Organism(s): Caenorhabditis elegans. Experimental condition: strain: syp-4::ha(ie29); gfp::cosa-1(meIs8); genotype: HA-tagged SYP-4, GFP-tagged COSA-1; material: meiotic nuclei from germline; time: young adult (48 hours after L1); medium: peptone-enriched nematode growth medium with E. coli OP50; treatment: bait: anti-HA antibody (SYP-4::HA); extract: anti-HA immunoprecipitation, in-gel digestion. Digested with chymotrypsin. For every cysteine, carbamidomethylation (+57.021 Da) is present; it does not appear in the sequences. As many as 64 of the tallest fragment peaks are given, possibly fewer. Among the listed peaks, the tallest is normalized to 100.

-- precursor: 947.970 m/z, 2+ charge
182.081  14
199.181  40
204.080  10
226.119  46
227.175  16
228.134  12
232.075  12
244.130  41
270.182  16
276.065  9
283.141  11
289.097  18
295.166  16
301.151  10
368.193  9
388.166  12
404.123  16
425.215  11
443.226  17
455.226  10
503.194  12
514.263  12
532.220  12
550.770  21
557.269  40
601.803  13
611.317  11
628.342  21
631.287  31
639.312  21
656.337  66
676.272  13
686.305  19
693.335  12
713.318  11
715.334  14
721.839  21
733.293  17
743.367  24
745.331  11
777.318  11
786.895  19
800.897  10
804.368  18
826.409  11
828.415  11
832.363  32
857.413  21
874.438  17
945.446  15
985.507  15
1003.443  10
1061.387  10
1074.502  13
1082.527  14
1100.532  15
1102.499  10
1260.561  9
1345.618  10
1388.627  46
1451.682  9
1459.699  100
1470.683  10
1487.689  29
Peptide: AADKGNVSNKDCAGVILY
Probability: 0.99
Alternatives: none found
Calculated mass: 1893.9255 Da; Explained intensity: 51%; Bonds covered: 12 of 17; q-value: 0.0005; Taxon: Caenorhabditis elegans; Stretches of unproven order: A1-G5, A13-G14
What each peak is:
y(1) 182.081
internal AGV 228.134
internal GVI 270.182
internal CAG 289.097
y(2) 295.166
internal DKG 301.151
b(4)-H2O 368.193
internal CAGV 388.166
internal DCAG 404.123
b(5)-H2O 425.215
b(5) 443.226
b(11)^2 550.770
b(6) 557.269
a(7) 628.342
b(7)-NH3 639.312
b(7) 656.337
b(14)-NH3^2 686.305
b(8) 743.367
b(16)^2 800.897
b(9) 857.413
b(10) 985.507
b(11)-H2O 1082.527
b(11) 1100.532
b(12) 1260.561
b(14) 1388.627
a(15) 1459.699
b(15) 1487.689